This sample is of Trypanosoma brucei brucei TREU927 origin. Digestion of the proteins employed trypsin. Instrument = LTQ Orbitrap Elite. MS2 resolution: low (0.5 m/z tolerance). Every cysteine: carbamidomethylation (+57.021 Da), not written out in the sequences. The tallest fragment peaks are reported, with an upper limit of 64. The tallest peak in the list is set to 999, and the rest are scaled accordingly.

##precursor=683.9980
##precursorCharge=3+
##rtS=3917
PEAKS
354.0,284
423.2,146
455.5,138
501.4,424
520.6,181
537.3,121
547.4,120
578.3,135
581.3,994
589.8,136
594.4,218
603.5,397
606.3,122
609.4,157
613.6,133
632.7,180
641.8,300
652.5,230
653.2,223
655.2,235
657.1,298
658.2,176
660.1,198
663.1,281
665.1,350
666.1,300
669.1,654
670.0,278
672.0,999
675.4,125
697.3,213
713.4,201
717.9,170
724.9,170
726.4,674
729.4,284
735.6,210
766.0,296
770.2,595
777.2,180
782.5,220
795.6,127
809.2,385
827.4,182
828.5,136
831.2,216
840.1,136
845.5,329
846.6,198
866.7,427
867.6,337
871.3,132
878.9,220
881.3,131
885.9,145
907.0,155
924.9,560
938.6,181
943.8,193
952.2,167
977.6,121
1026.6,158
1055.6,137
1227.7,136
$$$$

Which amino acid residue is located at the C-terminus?
Lysine, K.

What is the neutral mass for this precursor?
Neutral mass = 3 × (m/z − 1.00728) = 2048.972 Da.

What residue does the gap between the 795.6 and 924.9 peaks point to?
A residue mass of 129.0, that of glutamate (E), matches the observed gap of 129.3.

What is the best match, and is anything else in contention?
GDGAAENVMPLAETLGTEFK [0.99]

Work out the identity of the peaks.
581.3 → y5
726.4 → b15-H2O++
669.1 → y12++
924.9 → y8
501.4 → b6
603.5 → y11++
845.5 → b9
735.6 → b15++
846.6 → b9 M+1
943.8 → b19-H2O++
827.4 → b9-H2O
423.2 → y3
1055.6 → b11
840.1 → y15++
795.6 → y7
977.6 → y9-H2O